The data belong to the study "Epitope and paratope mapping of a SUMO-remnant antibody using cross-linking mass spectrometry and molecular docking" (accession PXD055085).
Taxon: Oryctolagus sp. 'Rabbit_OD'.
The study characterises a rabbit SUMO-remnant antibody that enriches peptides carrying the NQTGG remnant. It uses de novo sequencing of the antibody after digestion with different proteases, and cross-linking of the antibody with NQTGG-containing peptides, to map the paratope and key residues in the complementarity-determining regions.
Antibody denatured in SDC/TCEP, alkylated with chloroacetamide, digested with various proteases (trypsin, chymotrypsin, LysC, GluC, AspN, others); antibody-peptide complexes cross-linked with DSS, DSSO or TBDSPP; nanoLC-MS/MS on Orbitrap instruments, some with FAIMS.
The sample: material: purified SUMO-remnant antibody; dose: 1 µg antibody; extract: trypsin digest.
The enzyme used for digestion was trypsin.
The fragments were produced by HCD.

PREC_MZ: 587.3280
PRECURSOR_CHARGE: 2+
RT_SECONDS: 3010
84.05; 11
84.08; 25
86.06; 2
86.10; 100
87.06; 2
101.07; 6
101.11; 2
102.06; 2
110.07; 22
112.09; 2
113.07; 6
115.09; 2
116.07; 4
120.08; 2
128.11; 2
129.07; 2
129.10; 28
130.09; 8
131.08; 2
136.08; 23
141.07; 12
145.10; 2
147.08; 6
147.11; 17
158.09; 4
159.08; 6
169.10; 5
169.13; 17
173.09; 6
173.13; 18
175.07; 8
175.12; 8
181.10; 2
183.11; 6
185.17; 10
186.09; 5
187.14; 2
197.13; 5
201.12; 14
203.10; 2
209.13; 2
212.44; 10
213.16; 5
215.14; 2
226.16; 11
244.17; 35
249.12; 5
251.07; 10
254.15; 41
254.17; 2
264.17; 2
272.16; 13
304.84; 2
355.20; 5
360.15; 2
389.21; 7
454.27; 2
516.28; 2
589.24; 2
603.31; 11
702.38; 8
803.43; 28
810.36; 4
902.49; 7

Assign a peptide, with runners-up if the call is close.
GTLVTVSSGQPK
Probability correct: 99%
Next best: -

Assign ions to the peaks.
y_1 = 147.11, y_2 = 244.17, y_5 = 516.28, y_6 = 603.31, y_7 = 702.38, y_8 = 803.43, y_9 = 902.49, b_2 = 159.08, b_3 = 272.16, y_1-H2O = 129.10, y_1-NH3 = 130.09, y_2-H2O = 226.16, y_3-NH3 = 355.20, b_2-H2O = 141.07, b_3-H2O = 254.15, b_5-H2O = 454.27, a_2 = 131.08, internal-SS-CO = 147.08, internal-GQ-CO = 158.09, internal-VT-CO = 173.13, internal-SS = 175.07, internal-VT-H2O = 183.11, internal-LV-CO = 185.17, internal-GQ = 186.09, internal-TL-CO = 187.14, internal-TL-H2O = 197.13, internal-VT = 201.12, internal-LV = 213.16, internal-TL = 215.14, internal-SSGQ = 360.15, Q-NH3 immonium = 84.05, K-NH3 immonium = 84.08, L/I immonium = 86.10, Q immonium = 101.07, K immonium = 101.11

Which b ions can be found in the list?
b2 and b3.

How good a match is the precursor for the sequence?
Computed m/z 587.3273, giving +1.1 ppm error.

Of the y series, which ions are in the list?
y1, y2, y5, y6, y7, y8 and y9.

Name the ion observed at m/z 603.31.
m/z 603.31 represents y_6, namely the last 6 residues (SSGQPK), charge 1+.